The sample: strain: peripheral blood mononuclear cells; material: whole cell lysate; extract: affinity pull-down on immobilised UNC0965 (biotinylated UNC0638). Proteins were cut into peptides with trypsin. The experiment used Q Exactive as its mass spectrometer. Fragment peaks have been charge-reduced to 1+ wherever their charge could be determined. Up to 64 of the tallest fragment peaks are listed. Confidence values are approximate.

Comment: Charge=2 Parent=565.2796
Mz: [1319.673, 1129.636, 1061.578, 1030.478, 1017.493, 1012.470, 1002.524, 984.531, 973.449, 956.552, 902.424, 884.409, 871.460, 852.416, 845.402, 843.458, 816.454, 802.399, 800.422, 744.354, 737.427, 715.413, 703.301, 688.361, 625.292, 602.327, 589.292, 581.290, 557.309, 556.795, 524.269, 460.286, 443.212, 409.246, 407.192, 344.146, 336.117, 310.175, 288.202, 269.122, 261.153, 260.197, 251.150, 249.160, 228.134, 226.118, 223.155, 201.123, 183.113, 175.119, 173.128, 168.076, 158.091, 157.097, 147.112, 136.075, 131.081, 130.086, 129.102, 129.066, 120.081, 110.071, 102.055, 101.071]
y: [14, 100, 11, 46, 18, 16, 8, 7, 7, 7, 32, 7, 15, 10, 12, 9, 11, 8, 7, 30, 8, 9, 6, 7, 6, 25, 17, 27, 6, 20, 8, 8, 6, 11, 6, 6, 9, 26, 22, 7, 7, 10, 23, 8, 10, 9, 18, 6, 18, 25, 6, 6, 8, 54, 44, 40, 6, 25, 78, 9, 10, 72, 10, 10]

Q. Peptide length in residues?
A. It has 11 residues.

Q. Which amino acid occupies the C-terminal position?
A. Lysine [K].

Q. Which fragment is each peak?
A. 147.112 [y1+], 310.175 [y2+], 409.246 [y3+], 524.269 [y4+], 581.290 [y5+], 744.354 [y6+], 845.402 [y7+], 902.424 [y8+], 1030.478 [y10+], 157.097 [b2+], 228.134 [b3+], 130.086 [y1-NH3+], 884.409 [y8-H2O+], 1012.470 [y10-H2O+], 703.301 [b8-H2O+], 129.102 [a2+], 101.071 [GA-CO internal], 129.066 [GA internal], 336.117 [YGD internal], 136.075 [imm. Y]

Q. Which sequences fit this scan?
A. VGAGTYGDVYK (secure, 99%)

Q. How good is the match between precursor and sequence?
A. Theoretical m/z 565.2798; mass error -0.4 ppm.

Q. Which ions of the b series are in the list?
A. b2 and b3.

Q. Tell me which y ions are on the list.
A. y1, y2, y3, y4, y5, y6, y7, y8 and y10.

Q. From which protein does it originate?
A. Mitogen-activated protein kinase kinase kinase kinase 2 (MAP4K2, Q12851), residues 22 to 32.